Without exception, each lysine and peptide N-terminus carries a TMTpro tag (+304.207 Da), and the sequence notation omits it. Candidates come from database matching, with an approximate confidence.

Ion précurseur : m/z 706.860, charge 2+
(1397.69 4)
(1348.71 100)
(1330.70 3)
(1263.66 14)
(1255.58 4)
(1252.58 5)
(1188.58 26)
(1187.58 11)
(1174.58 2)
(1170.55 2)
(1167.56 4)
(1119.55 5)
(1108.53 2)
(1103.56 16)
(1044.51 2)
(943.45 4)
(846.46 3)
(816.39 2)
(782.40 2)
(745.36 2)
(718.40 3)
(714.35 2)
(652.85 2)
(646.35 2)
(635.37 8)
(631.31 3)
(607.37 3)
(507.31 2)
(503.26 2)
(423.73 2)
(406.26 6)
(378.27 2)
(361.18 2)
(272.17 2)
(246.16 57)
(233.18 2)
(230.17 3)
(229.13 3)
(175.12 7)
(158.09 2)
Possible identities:
* TTQM(+15.99)QAADAR - 0.99
Calculated mass: 1411.7050 Da
Matched intensity: 40%
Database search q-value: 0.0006
From protein: Aminopeptidase N (Anpep, P97449)
Observed mass: 1411.705 Da
Specificity: one end was not made by the enzyme
Order not fixed by the main ion series: none
Identified fragments:
| m/z | ion |
|---|---|
| 158.09 | y1-NH3+ |
| 175.12 | y1+ |
| 229.13 | y2-NH3+ |
| 246.16 | y2+ |
| 361.18 | y3+ |
| 378.27 | a1+ |
| 406.26 | b1+ |
| 503.26 | y5+ |
| 507.31 | b2+ |
| 607.37 | a3+ |
| 631.31 | y6+ |
| 635.37 | b3+ |
| 714.35 | y7-CH4SO+ |
| 718.40 | b4-CH4SO+ |
| 782.40 | b4+ |
| 846.46 | b5-CH4SO+ |
| 943.45 | y9-CH4SO+ |
| 1103.56 | b8-CH4SO+ |
| 1167.56 | b8+ |

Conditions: Source species: Mus musculus. Sample conditions: strain: C57BL/6J; genotype: wild type; mixed in run: ages 6, 15, 24 and 30 months. The enzyme used for digestion was trypsin. The peptides were measured on Orbitrap Fusion Lumos.